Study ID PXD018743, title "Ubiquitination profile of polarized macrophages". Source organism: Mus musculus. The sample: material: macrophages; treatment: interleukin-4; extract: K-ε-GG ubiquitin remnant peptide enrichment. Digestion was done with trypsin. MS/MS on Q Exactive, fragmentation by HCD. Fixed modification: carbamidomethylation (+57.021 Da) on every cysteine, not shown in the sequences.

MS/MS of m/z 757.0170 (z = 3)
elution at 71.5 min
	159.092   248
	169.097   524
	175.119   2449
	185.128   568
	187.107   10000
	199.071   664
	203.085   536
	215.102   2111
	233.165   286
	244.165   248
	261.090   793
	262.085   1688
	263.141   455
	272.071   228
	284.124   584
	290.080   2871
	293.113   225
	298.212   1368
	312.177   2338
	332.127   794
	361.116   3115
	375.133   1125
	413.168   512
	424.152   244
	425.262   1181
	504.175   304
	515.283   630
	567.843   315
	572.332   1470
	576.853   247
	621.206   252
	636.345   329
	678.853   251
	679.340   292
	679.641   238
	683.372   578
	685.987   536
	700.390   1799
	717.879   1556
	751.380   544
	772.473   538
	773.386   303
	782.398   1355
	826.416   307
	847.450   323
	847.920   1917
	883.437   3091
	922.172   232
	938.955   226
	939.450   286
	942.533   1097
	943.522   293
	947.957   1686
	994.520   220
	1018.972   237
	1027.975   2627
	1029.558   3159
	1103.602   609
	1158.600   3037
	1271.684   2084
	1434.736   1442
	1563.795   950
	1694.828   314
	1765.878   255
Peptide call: DVCEAMEYLESK[GG]QFLHR, confident
Modifications: a diglycine remnant of ubiquitin on K12; Molecular formula: C97H149N27O32S2; Calculated mass: 2268.0303 Da; Backbone bonds with an ion: 15 of 16; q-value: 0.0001; From protein: Tyrosine-protein kinase BTK (Btk, P35991); Residues: 504-520; Precursor neutral mass: 2268.029 Da
Peaks accounted for: y1 = 175.119, a2 = 187.107, AM internal = 203.085, b2 = 215.102, ME internal = 261.090, CE-CO internal = 262.085, CE-H2O internal = 272.071, CE internal = 290.080, EY internal = 293.113, y2 = 312.177, EAM internal = 332.127, CEA internal = 361.116, b3 = 375.133, MEY internal = 424.152, y3 = 425.262, b4 = 504.175, y7 2+ = 515.283, y4 = 572.332, y9 2+ = 636.345, y5 = 700.390, y10 2+ = 717.879, y11-H2O 2+ = 773.386, y11 2+ = 782.398, y12 2+ = 847.920, y13 2+ = 883.437, y14-H2O 2+ = 938.955, y14-NH3 2+ = 939.450, y6 = 942.533, y14 2+ = 947.957, y15-H2O 2+ = 1018.972, y15 2+ = 1027.975, y7 = 1029.558, y8 = 1158.600, y9 = 1271.684, y10 = 1434.736, y11 = 1563.795, y12 = 1694.828, y13 = 1765.878